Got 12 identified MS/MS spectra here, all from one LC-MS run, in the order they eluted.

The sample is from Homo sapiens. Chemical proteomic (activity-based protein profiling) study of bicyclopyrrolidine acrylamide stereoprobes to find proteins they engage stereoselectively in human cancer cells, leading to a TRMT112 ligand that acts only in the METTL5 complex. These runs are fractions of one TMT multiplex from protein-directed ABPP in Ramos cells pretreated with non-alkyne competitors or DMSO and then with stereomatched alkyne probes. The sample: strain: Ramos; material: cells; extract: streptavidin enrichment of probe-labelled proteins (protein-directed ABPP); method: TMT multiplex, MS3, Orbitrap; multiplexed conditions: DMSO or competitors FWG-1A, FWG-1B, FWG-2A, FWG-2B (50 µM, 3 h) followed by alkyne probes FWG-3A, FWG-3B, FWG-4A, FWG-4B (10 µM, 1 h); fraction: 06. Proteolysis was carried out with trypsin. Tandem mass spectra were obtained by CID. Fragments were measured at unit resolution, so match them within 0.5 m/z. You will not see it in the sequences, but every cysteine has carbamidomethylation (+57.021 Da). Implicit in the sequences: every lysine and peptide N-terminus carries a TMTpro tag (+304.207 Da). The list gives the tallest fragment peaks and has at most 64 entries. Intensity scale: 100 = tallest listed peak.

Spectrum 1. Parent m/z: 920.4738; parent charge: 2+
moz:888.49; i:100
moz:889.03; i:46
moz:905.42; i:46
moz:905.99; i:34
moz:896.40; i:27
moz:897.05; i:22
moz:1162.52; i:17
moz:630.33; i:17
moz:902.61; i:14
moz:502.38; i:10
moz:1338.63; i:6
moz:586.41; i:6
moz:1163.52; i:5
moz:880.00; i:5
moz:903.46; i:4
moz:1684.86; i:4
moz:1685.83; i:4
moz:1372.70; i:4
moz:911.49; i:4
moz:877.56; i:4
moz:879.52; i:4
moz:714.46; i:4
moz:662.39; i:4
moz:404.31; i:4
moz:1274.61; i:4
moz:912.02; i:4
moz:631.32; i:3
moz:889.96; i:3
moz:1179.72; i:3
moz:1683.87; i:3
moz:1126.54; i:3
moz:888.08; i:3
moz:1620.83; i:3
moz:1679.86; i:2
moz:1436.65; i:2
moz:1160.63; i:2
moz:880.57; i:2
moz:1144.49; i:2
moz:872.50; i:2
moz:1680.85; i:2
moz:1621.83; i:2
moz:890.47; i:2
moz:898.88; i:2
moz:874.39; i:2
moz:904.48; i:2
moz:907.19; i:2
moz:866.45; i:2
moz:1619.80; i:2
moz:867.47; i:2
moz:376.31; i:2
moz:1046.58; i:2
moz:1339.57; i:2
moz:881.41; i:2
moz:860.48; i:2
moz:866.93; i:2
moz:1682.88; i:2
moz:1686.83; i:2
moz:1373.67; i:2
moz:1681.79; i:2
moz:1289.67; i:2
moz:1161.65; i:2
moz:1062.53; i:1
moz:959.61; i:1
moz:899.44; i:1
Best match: VM(+15.99)ENSSGTPDILTR
Confidence: 90%
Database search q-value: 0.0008; Protein: Aurora kinase B (AURKB, Q96GD4); Protein positions: 57-70
Peak labels: 502.38 y4; 714.46 y6; 872.50 y8; 1160.63 y11; 1436.65 y13; 404.31 b1; 1126.54 b8; 1338.63 b10; 662.39 b3-18; 911.49 precursor-18(2+); 1161.65 y11 M+1; 1339.57 b10 M+1

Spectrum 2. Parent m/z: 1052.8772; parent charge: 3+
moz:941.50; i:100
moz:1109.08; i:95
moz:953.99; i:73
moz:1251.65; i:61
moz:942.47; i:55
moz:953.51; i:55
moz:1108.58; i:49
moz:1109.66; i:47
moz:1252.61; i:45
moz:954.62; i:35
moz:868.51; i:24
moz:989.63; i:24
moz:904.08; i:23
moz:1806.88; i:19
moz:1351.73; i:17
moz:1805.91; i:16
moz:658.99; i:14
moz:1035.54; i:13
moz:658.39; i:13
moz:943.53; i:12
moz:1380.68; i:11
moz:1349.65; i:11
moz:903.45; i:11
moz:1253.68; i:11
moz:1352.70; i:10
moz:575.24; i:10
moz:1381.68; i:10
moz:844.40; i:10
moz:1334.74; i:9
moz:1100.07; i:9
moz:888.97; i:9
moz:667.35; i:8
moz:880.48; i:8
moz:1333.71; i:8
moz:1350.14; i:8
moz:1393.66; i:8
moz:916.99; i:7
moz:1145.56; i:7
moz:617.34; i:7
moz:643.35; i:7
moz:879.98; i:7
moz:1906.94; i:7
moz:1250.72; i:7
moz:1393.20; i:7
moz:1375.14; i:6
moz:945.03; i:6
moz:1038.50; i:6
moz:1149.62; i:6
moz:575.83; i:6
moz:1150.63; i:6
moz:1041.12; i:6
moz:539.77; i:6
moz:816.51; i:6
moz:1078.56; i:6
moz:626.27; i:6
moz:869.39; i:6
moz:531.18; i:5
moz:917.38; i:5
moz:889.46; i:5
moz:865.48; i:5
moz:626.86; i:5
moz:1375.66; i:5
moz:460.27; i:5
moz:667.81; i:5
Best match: HGGSPQPLATTPLSQEPVNPPSEASPTR
Confidence: 90%
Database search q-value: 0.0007; Protein: Serine/arginine repetitive matrix protein 2 (SRRM2, Q9UQ35); Protein positions: 374-401
Peak labels: 460.27 y4; 531.18 y5; 844.40 y8; 941.50 y9; 1251.65 y12; 1380.68 y13; 1805.91 y17; 903.45 y17(2+); 1906.94 y18; 1145.56 y22(2+); 868.51 b6; 1078.56 b8; 539.77 b8(2+); 1149.62 b9; 575.24 b9(2+); 1250.72 b10; 1351.73 b11; 888.97 b15(2+); 953.51 b16(2+); 1109.08 b19(2+); 1393.20 b25(2+); 1038.50 y10-17; 1333.71 b11-18; 1334.74 b11-17; 667.35 b11-18(2+); 879.98 b15-18(2+); 1100.07 b19-17(2+) or b19-18(2+); 869.39 b6 M+1; 942.47 y9 M+1; 1252.61 y12 M+1; 1352.70 b11 M+1; 1381.68 y13 M+1; 1806.88 y17 M+1

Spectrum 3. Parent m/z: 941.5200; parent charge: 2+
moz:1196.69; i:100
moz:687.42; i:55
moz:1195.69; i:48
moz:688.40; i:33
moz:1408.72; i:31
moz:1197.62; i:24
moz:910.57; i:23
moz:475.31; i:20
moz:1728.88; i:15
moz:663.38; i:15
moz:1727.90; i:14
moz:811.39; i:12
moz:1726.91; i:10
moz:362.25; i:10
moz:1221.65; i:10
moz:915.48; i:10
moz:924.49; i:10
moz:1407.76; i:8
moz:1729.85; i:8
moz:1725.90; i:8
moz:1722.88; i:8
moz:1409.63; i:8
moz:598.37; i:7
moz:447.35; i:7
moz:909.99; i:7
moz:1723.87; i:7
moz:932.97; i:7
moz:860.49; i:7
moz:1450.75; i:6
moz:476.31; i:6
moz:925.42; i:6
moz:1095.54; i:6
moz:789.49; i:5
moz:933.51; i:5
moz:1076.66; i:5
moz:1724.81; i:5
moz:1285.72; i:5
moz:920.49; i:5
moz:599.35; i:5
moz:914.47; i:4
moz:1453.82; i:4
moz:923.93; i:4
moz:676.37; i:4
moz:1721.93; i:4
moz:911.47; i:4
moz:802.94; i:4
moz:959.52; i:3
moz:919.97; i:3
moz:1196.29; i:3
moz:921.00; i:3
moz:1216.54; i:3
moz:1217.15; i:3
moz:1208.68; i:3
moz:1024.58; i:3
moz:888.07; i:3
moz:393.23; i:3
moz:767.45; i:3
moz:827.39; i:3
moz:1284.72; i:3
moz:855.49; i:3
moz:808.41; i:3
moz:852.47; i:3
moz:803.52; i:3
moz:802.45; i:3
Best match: GLPDPALSTQPAPASR
Confidence: 90%
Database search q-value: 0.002; Protein: Pro-interleukin-16 (IL16, Q14005); Protein positions: 808-823
Peak labels: 598.37 y6; 914.47 y9; 1195.69 y12; 1407.76 y14; 362.25 b1; 475.31 b2; 687.42 b4; 855.49 b6; 1284.72 b10; 767.45 b5-17; 447.35 a2; 476.31 b2 M+1; 688.40 b4 M+1

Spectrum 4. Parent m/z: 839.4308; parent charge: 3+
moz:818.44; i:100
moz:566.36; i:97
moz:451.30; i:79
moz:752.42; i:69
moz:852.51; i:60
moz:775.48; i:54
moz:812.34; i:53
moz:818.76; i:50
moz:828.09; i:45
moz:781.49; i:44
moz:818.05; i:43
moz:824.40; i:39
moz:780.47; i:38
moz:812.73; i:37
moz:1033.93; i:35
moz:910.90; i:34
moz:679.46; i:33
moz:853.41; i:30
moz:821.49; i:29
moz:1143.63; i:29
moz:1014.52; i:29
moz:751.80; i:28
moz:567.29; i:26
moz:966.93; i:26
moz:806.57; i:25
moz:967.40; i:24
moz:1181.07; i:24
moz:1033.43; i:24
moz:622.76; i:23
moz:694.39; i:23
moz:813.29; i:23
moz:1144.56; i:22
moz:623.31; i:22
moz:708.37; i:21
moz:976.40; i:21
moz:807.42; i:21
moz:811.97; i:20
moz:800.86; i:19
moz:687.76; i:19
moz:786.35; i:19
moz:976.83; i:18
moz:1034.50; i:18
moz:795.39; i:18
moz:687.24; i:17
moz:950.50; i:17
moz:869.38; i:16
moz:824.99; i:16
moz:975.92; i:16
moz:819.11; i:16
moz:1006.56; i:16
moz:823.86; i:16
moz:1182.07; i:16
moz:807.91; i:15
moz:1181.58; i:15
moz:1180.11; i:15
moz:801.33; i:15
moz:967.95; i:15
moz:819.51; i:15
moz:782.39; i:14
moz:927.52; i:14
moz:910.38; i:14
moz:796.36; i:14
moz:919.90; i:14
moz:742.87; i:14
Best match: ELFSAPGHTEESM(+15.99)TIDK
Confidence: 99%
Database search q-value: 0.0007; Protein: Proliferation marker protein Ki-67 (MKI67, P46013); Protein positions: 2564-2580
Peak labels: 451.30 y1; 566.36 y2; 679.46 y3; 780.47 y4; 927.52 y5; 1014.52 y6; 694.39 b3; 781.49 b4; 852.51 b5; 1006.56 b7; 622.76 b9(2+); 751.80 b11(2+); 795.39 b12(2+); 869.38 b13(2+); 975.92 b15(2+); 1033.93 b16(2+); 742.87 b11-18(2+); 687.24 y9(2+) or b10(2+); 1143.63 y7 or b8; 567.29 y2 M+1; 782.39 b4 M+1; 853.41 b5 M+1

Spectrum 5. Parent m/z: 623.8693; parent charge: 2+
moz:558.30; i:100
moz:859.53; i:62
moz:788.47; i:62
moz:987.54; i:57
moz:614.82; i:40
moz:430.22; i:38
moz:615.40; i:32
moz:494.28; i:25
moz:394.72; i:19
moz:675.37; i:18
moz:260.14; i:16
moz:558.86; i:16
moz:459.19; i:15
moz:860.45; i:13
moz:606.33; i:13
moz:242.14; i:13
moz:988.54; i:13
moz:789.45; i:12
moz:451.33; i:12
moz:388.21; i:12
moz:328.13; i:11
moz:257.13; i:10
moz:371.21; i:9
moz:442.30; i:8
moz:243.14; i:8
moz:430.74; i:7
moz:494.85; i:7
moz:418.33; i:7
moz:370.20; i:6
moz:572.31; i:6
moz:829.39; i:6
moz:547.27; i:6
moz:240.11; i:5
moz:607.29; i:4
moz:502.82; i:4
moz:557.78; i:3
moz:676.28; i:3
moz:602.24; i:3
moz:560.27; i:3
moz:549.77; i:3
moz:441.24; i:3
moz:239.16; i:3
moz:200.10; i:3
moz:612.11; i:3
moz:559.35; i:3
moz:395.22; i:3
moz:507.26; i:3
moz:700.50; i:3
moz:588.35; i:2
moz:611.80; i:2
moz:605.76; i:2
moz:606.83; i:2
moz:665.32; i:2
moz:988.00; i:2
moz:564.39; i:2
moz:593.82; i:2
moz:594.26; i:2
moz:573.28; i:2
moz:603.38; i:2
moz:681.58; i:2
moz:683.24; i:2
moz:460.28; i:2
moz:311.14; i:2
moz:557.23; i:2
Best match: IEQIAQQL
Confidence: 99%
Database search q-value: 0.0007; Protein: General transcription and DNA repair factor IIH helicase subunit XPD (ERCC2, P18074); Protein positions: 753-760
Peak labels: 260.14 y2; 388.21 y3; 459.19 y4; 572.31 y5; 700.50 y6; 829.39 y7; 418.33 b1; 547.27 b2; 675.37 b3; 788.47 b4; 859.53 b5; 987.54 b6; 242.14 y2-18; 370.20 y3-18; 371.21 y3-17; 441.24 y4-18; 442.30 y4-17; 614.82 precursor-18(2+); 460.28 y4 M+1; 573.28 y5 M+1; 676.28 b3 M+1; 789.45 b4 M+1; 860.45 b5 M+1

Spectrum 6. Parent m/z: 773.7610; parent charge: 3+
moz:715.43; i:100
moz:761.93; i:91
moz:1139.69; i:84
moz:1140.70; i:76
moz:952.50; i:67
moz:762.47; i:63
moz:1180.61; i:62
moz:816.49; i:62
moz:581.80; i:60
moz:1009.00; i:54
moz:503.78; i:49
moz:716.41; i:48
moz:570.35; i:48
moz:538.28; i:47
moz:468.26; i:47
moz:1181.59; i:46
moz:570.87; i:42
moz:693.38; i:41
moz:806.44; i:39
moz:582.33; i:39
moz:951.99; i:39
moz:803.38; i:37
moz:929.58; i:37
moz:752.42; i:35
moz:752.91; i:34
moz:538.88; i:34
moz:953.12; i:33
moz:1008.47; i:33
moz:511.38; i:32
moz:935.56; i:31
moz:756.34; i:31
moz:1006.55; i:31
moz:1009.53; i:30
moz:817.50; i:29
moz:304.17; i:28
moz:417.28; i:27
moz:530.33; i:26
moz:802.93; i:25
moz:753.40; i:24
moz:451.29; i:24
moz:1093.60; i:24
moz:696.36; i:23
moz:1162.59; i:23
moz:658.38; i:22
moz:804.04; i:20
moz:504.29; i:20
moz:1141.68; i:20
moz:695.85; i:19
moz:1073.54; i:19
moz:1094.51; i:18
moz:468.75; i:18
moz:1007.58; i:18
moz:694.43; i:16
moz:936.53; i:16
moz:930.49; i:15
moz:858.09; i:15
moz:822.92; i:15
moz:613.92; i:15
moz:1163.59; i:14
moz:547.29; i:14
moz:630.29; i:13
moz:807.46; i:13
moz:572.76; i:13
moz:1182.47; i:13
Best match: ETSALEASSPLLTGQILER
Confidence: 99%
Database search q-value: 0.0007; Protein: Conserved oligomeric Golgi complex subunit 2 (COG2, Q14746); Protein positions: 154-172
Peak labels: 304.17 y2; 417.28 y3; 530.33 y4; 658.38 y5; 715.43 y6; 816.49 y7; 929.58 y8; 1139.69 y10; 570.35 y10(2+); 613.92 y11(2+); 693.38 b4; 806.44 b5; 935.56 b6; 1006.55 b7; 1093.60 b8; 1180.61 b9; 696.36 b11(2+); 752.42 b12(2+); 803.38 b13(2+); 952.50 b16(2+); 1009.00 b17(2+); 1073.54 b18(2+); 1162.59 b9-18; 581.80 b9-18(2+); 630.29 b10-18(2+); 694.43 b4 M+1; 716.41 y6 M+1; 807.46 b5 M+1; 817.50 y7 M+1; 930.49 y8 M+1; 936.53 b6 M+1; 1007.58 b7 M+1; 1094.51 b8 M+1; 1140.70 y10 M+1; 1163.59 b9-18 M+1; 1181.59 b9 M+1

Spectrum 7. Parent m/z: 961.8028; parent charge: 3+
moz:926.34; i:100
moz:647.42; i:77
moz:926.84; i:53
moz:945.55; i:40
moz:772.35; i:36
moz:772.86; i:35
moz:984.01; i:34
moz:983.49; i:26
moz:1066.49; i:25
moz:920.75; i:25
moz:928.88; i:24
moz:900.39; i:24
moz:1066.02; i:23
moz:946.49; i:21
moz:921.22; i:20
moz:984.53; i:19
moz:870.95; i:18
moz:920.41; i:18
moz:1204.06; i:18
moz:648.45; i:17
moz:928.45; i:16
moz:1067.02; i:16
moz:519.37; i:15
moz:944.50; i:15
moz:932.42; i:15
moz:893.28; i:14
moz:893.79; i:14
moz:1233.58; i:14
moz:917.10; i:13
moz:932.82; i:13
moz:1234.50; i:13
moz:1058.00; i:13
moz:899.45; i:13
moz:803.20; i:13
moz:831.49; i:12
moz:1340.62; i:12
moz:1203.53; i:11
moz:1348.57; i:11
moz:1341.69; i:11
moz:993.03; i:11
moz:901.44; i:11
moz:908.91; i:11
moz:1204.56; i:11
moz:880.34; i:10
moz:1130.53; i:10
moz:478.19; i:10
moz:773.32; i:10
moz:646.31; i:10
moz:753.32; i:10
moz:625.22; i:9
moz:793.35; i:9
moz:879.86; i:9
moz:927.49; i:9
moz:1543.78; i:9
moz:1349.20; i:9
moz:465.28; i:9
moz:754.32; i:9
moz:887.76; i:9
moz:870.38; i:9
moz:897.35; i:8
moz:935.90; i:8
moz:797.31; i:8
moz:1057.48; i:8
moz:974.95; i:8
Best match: TLQPSNPADSNNPETLFQFSDSVA
Confidence: 90%
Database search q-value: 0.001; Protein: Ribosomal protein S6 kinase alpha-5 (RPS6KA5, O75582); Protein positions: 779-802
Peak labels: 478.19 y5; 625.22 y6; 753.32 y7; 900.39 y8; 1340.62 y12; 519.37 b2; 647.42 b3; 831.49 b5; 945.55 b6; 1543.78 b12; 772.35 b12(2+); 935.90 b15(2+); 1066.02 b17(2+); 1204.06 b19(2+); 928.45 b6-17; 926.84 b15-18(2+); 648.45 b3 M+1; 901.44 y8 M+1; 946.49 b6 M+1; 1341.69 y12 M+1

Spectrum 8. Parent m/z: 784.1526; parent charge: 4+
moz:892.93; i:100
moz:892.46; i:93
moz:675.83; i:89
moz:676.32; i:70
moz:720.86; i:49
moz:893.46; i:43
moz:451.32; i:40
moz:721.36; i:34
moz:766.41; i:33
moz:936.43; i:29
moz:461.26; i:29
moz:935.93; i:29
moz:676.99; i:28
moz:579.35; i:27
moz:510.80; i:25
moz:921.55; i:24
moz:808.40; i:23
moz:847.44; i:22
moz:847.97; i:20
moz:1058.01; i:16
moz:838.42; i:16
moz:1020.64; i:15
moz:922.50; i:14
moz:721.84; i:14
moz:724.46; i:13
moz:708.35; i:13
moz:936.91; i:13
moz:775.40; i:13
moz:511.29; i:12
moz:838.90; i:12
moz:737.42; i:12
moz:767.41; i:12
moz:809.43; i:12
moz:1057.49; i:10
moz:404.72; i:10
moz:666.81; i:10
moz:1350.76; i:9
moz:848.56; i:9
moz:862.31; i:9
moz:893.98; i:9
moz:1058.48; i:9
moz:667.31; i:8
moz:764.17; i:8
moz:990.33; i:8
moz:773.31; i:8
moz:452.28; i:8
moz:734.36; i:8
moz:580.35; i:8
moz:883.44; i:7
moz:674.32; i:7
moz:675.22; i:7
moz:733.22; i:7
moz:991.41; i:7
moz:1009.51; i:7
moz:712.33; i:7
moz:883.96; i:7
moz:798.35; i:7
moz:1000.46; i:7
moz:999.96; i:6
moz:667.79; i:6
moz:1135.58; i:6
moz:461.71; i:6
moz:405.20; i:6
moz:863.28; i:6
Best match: GVFEAIVDQSPFVPEETM(+15.99)EEQK
Confidence: 99%
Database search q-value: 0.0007; Protein: Ribosomal RNA processing protein 1 homolog B (RRP1B, Q14684); Protein positions: 215-236
Peak labels: 451.32 y1; 579.35 y2; 708.35 y3; 720.86 y9(2+); 892.93 y12(2+); 936.43 y13(2+); 1000.46 y14(2+); 1057.49 y15(2+); 461.26 b2; 737.42 b4; 808.40 b5; 404.72 b5(2+); 921.55 b6; 1020.64 b7; 510.80 b7(2+); 1135.58 b8; 1350.76 b10; 675.83 b10(2+); 724.46 b11(2+); 847.44 b13(2+); 883.44 y12-18(2+); 838.42 b13-18(2+); 452.28 y1 M+1; 809.43 b5 M+1; 922.50 b6 M+1

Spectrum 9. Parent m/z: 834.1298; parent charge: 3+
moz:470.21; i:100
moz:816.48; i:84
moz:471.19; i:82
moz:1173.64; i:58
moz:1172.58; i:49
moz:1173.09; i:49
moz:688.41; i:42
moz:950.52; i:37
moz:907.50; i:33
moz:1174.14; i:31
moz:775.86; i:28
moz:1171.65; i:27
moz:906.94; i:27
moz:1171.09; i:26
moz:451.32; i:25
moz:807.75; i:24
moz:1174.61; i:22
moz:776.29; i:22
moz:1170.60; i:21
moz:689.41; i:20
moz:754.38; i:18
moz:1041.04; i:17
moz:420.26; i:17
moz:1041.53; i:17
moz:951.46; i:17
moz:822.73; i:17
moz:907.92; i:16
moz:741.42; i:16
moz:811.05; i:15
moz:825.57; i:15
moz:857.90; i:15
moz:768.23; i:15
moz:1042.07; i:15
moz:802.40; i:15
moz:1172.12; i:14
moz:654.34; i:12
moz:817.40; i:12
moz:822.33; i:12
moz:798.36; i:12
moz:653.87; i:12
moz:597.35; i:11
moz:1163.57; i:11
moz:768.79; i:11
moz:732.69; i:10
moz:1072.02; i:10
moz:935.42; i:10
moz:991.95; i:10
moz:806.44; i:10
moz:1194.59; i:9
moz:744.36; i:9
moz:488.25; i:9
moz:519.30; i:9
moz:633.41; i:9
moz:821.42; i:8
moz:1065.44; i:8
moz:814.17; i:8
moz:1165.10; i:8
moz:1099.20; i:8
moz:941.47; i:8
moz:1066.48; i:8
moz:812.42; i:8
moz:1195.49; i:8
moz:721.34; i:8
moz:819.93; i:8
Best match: DVIKEIEDFDSLEALR
Confidence: 99%
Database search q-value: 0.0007; Protein: Ran GTPase-activating protein 1 (RANGAP1, P46060); Protein positions: 40-55
Peak labels: 488.25 y4; 688.41 y6; 1065.44 y9; 1194.59 y10; 991.95 y14(2+); 1041.04 y15(2+); 420.26 b1; 519.30 b2; 776.29 b8(2+); 906.94 b10(2+); 1163.57 b15(2+); 950.52 y8 or b11(2+); 689.41 y6 M+1; 1195.49 y10 M+1

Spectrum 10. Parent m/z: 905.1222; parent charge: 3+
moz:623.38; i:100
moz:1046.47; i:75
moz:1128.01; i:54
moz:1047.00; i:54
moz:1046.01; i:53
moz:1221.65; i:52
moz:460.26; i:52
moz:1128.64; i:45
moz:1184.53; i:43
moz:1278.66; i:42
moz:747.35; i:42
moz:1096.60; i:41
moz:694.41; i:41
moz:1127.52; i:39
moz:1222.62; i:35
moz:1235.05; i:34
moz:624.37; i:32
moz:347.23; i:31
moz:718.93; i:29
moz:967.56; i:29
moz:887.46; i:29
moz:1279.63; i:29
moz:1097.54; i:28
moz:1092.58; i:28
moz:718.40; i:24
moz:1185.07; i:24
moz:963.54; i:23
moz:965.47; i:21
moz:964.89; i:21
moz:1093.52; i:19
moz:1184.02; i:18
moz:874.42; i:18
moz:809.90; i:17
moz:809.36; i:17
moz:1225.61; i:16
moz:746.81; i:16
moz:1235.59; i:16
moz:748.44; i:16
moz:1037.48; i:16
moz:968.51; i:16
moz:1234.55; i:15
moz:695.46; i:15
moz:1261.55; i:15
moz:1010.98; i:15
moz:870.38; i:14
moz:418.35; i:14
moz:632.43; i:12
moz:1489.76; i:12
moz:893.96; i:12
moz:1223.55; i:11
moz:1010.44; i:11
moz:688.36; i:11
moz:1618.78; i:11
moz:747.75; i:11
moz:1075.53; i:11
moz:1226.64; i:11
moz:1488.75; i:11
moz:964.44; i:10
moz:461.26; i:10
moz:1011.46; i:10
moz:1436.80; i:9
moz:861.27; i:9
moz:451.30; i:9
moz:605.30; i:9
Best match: LTLDSEEEGPLEECLAYLTAR
Confidence: 99%
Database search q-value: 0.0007; Protein: FAD synthase (FLAD1, Q8NFF5); Protein positions: 325-345
Peak labels: 347.23 y3; 460.26 y4; 623.38 y5; 694.41 y6; 967.56 y8; 1096.60 y9; 1225.61 y10; 718.40 y12(2+); 746.81 y13(2+); 418.35 b1; 632.43 b3; 963.54 b6; 1092.58 b7; 1221.65 b8; 1278.66 b9; 688.36 b10(2+); 1488.75 b11; 809.90 b12(2+); 874.42 b13(2+); 1010.98 b15(2+); 1046.47 b16(2+); 1128.01 b17(2+); 1184.53 b18(2+); 1235.05 b19(2+); 461.26 y4 M+1; 624.37 y5 M+1; 695.46 y6 M+1; 964.44 b6 M+1; 968.51 y8 M+1; 1093.52 b7 M+1; 1097.54 y9 M+1; 1222.62 b8 M+1; 1226.64 y10 M+1; 1279.63 b9 M+1; 1489.76 b11 M+1

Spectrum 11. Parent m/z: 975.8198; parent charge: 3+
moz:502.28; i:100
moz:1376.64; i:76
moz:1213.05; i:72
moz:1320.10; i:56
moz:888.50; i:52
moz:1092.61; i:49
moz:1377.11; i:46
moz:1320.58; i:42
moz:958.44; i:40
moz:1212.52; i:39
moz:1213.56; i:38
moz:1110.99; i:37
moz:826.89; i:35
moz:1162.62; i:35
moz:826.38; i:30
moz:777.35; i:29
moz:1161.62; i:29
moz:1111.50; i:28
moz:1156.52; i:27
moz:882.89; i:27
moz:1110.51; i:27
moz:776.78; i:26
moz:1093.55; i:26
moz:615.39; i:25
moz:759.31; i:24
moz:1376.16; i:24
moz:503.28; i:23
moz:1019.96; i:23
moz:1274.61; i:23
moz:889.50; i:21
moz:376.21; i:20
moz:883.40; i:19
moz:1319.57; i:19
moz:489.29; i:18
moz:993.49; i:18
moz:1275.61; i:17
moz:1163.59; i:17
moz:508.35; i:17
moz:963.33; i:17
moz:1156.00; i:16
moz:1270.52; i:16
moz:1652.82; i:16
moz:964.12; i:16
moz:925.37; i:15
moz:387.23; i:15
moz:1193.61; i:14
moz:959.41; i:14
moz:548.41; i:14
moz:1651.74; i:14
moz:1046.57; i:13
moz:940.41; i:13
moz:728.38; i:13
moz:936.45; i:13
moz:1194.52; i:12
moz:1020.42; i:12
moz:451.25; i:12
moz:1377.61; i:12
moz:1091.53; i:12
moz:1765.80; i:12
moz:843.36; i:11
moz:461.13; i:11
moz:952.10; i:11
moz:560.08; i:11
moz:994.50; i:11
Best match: ALSCQEVTDDEVLDASCLLDVLR
Confidence: 99%
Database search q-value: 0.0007; Protein: Ubiquitin carboxyl-terminal hydrolase 30 (USP30, Q70CQ3); Protein positions: 126-148
Peak labels: 387.23 y3; 502.28 y4; 615.39 y5; 728.38 y6; 888.50 y7; 1046.57 y9; 1161.62 y10; 1274.61 y11; 376.21 b1; 489.29 b2; 993.49 b6; 1092.61 b7; 1193.61 b8; 777.35 b11(2+); 1651.74 b12; 826.89 b12(2+); 882.89 b13(2+); 940.41 b14(2+); 1019.96 b16(2+); 1156.52 b18(2+); 1213.05 b19(2+); 1270.52 b20(2+); 1320.10 b21(2+); 1376.64 b22(2+); 548.41 a3; 503.28 y4 M+1; 889.50 y7 M+1; 994.50 b6 M+1; 1093.55 b7 M+1; 1194.52 b8 M+1; 1652.82 b12 M+1

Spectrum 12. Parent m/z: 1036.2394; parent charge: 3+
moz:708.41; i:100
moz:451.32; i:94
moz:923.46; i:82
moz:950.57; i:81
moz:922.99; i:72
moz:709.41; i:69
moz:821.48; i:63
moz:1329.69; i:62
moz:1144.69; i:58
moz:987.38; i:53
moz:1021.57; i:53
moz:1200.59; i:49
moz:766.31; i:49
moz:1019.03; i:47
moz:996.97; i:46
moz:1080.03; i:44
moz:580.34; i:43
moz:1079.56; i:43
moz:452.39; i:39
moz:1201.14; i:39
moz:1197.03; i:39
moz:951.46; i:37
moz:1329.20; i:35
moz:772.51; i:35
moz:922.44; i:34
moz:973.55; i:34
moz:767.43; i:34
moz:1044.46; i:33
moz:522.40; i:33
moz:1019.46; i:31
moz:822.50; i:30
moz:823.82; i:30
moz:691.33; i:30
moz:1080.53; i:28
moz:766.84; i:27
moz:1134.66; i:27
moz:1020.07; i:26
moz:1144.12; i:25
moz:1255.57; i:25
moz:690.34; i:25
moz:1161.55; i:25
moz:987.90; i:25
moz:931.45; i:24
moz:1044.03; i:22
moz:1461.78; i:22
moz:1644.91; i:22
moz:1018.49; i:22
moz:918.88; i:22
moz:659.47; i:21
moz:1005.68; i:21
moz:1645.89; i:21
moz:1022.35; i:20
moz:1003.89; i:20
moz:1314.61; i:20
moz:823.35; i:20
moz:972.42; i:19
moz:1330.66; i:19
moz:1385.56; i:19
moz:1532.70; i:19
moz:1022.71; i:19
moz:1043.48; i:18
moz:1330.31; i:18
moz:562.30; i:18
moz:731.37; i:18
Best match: QLLLSADSGAEAALQAELAEIQEK
Confidence: 99%
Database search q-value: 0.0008; Protein: Nesprin-1 (SYNE1, Q8NF91); Protein positions: 7630-7653
Peak labels: 451.32 y1; 580.34 y2; 708.41 y3; 821.48 y4; 950.57 y5; 1021.57 y6; 1134.66 y7; 823.82 y12(2+); 987.90 y16(2+); 659.47 b3; 772.51 b4; 731.37 b12(2+); 766.31 b13(2+); 1644.91 b14; 922.99 b16(2+); 1044.03 b18(2+); 1079.56 b19(2+); 1200.59 b21(2+); 1329.20 b23(2+); 562.30 y2-18; 690.34 y3-18; 691.33 y3-17; 452.39 y1 M+1; 822.50 y4 M+1; 951.46 y5 M+1; 1645.89 b14 M+1